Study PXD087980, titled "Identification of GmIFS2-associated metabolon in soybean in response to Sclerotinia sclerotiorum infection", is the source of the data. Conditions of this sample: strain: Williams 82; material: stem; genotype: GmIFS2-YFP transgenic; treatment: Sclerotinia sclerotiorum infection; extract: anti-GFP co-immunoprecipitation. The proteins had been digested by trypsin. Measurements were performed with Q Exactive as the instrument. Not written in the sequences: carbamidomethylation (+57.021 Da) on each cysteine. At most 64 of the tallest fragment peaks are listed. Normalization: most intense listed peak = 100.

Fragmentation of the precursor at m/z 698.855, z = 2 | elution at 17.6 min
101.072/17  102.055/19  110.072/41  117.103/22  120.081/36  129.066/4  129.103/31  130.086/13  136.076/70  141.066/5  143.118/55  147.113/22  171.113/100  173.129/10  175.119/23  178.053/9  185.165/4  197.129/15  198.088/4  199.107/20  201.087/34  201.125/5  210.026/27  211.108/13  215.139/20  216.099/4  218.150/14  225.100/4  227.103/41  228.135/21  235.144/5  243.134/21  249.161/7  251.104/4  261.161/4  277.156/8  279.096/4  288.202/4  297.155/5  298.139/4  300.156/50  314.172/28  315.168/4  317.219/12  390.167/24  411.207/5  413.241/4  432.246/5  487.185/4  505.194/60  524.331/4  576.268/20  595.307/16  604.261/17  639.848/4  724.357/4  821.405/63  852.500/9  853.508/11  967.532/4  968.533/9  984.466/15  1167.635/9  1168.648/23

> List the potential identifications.
1. VAELYPEYDVAK	0.99

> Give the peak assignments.
y1 = 147.113 | y2 = 218.150 | y3 = 317.219 | y4 = 432.246 | y5 = 595.307 | y6 = 724.357 | y7 = 821.405 | y7++ = 411.207 | y8 = 984.466 | b2 = 171.113 | b3 = 300.156 | b4 = 413.241 | y1-H2O = 129.103 | y1-NH3 = 130.086 | y2-NH3 = 201.125 | a2 = 143.118 | int. AEL = 314.172 | int. YPE = 390.167 | int. PEYD = 505.194 | int. PEYDV = 604.261 | E immonium = 102.055 | Y immonium = 136.076

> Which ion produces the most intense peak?
You are looking at b2 at m/z 171.113, which corresponds to the first 2 residues (VA), charge 1+.